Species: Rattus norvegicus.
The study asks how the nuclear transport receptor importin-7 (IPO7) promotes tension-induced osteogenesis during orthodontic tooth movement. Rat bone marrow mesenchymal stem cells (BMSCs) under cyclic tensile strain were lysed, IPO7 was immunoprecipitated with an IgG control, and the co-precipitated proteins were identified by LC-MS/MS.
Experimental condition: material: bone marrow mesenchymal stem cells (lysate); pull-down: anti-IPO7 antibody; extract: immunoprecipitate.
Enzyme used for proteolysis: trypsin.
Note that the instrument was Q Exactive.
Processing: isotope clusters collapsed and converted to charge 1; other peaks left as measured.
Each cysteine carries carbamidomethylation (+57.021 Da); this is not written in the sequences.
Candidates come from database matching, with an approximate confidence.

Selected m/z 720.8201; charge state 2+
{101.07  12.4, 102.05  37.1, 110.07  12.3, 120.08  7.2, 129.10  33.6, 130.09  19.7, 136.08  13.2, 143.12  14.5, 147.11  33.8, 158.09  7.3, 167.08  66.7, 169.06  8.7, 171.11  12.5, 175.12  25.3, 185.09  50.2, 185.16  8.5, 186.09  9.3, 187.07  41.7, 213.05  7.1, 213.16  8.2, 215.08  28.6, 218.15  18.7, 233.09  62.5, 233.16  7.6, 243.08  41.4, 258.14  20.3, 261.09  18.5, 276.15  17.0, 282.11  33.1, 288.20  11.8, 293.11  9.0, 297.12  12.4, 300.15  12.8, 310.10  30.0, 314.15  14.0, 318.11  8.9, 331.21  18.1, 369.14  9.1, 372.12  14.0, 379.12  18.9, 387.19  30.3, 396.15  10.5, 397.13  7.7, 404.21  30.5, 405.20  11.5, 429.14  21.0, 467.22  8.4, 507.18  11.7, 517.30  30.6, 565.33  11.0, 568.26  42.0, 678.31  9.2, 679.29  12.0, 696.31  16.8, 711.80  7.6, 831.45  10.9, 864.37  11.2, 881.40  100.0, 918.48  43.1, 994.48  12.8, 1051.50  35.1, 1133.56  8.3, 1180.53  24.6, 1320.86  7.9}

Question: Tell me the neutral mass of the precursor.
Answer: 1439.626 Da, from (m/z − 1.00728) × 2.

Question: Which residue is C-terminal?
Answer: K, that is, lysine.

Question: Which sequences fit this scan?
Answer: EMEGLGQQYEEK [confident, 99%]

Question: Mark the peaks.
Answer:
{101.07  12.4 [Q immonium], 102.05  37.1 [a1], 110.07  12.3 [none], 120.08  7.2 [none], 129.10  33.6 [y1-H2O], 130.09  19.7 [y1-NH3], 136.08  13.2 [Y immonium], 143.12  14.5 [int. GL-CO], 147.11  33.8 [y1], 158.09  7.3 [int. GQ-CO], 167.08  66.7 [none], 169.06  8.7 [int. EG-H2O], 171.11  12.5 [int. GL], 175.12  25.3 [none], 185.09  50.2 [none], 185.16  8.5 [none], 186.09  9.3 [int. GQ], 187.07  41.7 [int. EG], 213.05  7.1 [none], 213.16  8.2 [none], 215.08  28.6 [none], 218.15  18.7 [none], 233.09  62.5 [a2], 233.16  7.6 [none], 243.08  41.4 [b2-H2O], 258.14  20.3 [y2-H2O], 261.09  18.5 [b2], 276.15  17.0 [y2], 282.11  33.1 [none], 288.20  11.8 [none], 293.11  9.0 [int. YE], 297.12  12.4 [none], 300.15  12.8 [int. EGL], 310.10  30.0 [none], 314.15  14.0 [int. GQQ], 318.11  8.9 [int. MEG], 331.21  18.1 [none], 369.14  9.1 [none], 372.12  14.0 [b3-H2O], 379.12  18.9 [none], 387.19  30.3 [y3-H2O], 396.15  10.5 [none], 397.13  7.7 [none], 404.21  30.5 [none], 405.20  11.5 [y3], 429.14  21.0 [b4-H2O], 467.22  8.4 [none], 507.18  11.7 [none], 517.30  30.6 [none], 565.33  11.0 [none], 568.26  42.0 [y4], 678.31  9.2 [y5-H2O], 679.29  12.0 [y5-NH3], 696.31  16.8 [y5], 711.80  7.6 [p-H2O²⁺], 831.45  10.9 [none], 864.37  11.2 [y7-NH3], 881.40  100.0 [y7], 918.48  43.1 [none], 994.48  12.8 [y8], 1051.50  35.1 [y9], 1133.56  8.3 [none], 1180.53  24.6 [y10], 1320.86  7.9 [none]}